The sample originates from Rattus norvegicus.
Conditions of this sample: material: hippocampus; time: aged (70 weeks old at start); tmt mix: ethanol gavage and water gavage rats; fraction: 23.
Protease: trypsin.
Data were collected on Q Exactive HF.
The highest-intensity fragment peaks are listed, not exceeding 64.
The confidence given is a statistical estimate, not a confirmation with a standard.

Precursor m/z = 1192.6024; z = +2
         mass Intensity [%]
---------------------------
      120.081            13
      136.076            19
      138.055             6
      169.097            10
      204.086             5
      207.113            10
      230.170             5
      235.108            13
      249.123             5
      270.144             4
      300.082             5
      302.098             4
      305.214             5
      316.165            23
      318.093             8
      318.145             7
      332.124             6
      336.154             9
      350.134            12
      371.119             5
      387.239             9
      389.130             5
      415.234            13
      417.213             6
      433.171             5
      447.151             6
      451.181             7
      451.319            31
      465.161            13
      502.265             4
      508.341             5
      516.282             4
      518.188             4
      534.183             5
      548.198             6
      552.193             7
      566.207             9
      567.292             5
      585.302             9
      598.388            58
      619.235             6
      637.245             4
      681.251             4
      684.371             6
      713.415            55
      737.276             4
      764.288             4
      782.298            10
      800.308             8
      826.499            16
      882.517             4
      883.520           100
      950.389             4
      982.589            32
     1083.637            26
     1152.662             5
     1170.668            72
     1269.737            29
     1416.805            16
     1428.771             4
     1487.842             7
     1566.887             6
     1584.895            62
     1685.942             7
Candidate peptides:
* YADDSFTPAFVSTVGIDFK(+304.21) 0.99
Formula: C105[13C]7H163N21[15N]2O34
Calculated monoisotopic mass: 2383.1908 Da
Mass error: -0.2 ppm
Share of listed intensity explained: 87%
Bond coverage: 17 of 18
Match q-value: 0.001
Neutral mass: 2383.190 Da
Stretches of unproven order: Y1-A2
Assigned peaks: immonium F at 120.08, immonium Y at 136.08, internal PA at 169.10, a2 at 207.11, b2 at 235.11, internal FT at 249.12, internal TPA at 270.14, internal DDS-H2O at 300.08, internal ADD at 302.10, intact tag at 305.21, internal PAF at 316.17, internal DDS at 318.09, internal SFT-H2O at 318.15, b3-H2O at 332.12, internal SFT at 336.15, b3 at 350.13, internal ADDS at 389.13, internal PAFV at 415.23, internal FTPA at 417.21, b4-H2O at 447.15, internal DSFT at 451.18, y1 at 451.32, b4 at 465.16, internal PAFVS at 502.27, b5-H2O at 534.18, b5 at 552.19, y2 at 598.39, b6-H2O at 681.25, y3 at 713.42, b7-H2O at 782.30, b7 at 800.31, y4 at 826.50, y5 at 883.52, b9-H2O at 950.39, y6 at 982.59, y7 at 1083.64, y8-H2O at 1152.66, y8 at 1170.67, y9 at 1269.74, y10 at 1416.81, y11 at 1487.84, y12-H2O at 1566.89, y12 at 1584.90, y13 at 1685.94